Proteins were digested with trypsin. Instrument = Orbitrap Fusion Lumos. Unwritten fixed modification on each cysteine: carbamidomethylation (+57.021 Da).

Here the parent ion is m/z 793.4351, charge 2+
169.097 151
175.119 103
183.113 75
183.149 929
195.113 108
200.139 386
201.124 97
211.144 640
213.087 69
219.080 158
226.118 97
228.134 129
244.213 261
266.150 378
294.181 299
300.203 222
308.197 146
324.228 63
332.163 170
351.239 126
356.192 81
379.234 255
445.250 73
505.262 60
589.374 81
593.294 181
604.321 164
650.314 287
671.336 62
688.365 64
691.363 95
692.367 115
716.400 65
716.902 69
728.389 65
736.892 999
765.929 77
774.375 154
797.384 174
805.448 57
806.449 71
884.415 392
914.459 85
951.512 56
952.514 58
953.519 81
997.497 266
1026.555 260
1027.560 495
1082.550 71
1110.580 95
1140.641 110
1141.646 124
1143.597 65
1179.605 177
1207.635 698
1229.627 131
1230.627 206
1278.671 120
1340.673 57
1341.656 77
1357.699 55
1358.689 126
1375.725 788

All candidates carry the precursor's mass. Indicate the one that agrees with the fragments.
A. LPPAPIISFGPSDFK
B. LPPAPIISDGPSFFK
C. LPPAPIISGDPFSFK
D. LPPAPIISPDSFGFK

Option A, LPPAPIISFGPSDFK.

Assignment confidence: high
Peak identities: 294.181 (y2+ +FK), 593.294 (y5+ +PSD), 650.314 (y6+ +G), 797.384 (y7+ +F), 884.415 (y8+ +S), 997.497 (y9+ +I), 1110.580 (y10+ +I), 1207.635 (y11+ +P), 604.321 (y11++), 1278.671 (y12+ +A), 1375.725 (y13+ +P), 688.365 (y13++), 736.892 (y14++ +P), 211.144 (b2+ +LP), 308.197 (b3+ +P), 379.234 (b4+ +A), 589.374 (b6+ +PI), 1358.689 (y13-NH3+), 183.149 (a2+), 351.239 (a4+), 169.097 (internal PA), 183.113 (internal IS-H2O), 195.113 (internal PP), 201.124 (internal IS), 266.150 (internal PPA), 324.228 (internal PII)